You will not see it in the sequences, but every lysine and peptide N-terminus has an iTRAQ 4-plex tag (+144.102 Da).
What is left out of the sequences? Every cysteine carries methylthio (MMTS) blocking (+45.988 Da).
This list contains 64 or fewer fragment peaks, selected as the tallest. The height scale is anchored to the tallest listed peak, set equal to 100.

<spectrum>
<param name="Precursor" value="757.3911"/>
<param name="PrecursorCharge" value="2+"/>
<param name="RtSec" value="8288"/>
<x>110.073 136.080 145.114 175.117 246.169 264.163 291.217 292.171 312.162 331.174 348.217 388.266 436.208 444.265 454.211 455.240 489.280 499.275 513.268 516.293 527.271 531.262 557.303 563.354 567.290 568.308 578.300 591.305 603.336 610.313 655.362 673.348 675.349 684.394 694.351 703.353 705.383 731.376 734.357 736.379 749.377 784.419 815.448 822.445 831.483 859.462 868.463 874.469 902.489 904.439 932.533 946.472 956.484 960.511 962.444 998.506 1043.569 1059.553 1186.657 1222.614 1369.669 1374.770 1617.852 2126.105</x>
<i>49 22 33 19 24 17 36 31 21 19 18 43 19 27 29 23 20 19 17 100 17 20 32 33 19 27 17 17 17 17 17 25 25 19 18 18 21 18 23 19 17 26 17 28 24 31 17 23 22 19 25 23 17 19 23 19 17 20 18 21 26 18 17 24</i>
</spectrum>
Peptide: FYLSLDDPLMR
Estimated confidence: high
Alternatives: -
Theoretical neutral mass: 1512.7768 Da
Precursor mass error: -6.1 ppm
Explained intensity: 17%
Cleavages seen: 6 of 10
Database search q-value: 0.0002
Protein's organism: Acidithiobacillus ferrooxidans
Precursor neutral mass: 1512.768 Da
Residues the ladder does not order: L5-D7, P8-M10
Fragment matches:
y1 175.12
b2 455.24
y4-NH3 499.28
y4 516.29
b4 655.36
y8 946.47
b7 998.51
y9 1059.55
y10 1222.61

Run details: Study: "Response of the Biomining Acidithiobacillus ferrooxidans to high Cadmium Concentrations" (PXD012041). The sample under study is from Acidithiobacillus ferrooxidans ATCC 53993. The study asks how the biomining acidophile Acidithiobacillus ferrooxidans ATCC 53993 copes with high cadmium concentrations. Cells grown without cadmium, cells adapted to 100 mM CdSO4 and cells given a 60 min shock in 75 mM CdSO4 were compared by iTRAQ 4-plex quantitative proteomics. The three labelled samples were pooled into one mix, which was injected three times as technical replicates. Conditions of this sample: strain: ATCC 53993; material: cells; itraq mix: control (114), adapted to 100 mM CdSO4 (115), 60 min shock in 75 mM CdSO4 (116). The enzyme used for digestion was trypsin. The instrument used was TripleTOF 5600.